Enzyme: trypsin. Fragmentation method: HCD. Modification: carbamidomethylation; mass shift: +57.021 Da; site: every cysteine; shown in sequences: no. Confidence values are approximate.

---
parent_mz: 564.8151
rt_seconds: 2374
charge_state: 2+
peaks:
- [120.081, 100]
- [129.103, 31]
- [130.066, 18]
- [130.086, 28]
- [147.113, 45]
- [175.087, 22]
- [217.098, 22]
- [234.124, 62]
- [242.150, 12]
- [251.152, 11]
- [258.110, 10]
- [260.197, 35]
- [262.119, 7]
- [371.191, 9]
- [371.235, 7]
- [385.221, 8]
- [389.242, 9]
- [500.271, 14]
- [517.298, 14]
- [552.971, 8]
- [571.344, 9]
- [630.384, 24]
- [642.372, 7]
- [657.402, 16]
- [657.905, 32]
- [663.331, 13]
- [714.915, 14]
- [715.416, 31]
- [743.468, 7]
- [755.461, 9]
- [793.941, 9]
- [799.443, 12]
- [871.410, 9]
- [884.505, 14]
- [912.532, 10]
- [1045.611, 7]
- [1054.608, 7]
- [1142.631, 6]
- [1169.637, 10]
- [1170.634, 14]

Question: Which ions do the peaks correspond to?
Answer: 571.344: y4+; 642.372: y5+; 755.461: y6+; 884.505: y7+; 120.081: immonium F

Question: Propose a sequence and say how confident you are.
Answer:
1. FPELALWPR: strong
Likely co-fragmented peptide: NFDLRPGFIIQELK [z=3] - 147.113: y1+; 260.197: y2+; 262.119: b2+; 389.242: y3+; 517.298: y4+; 630.384: y5+; 743.468: y6+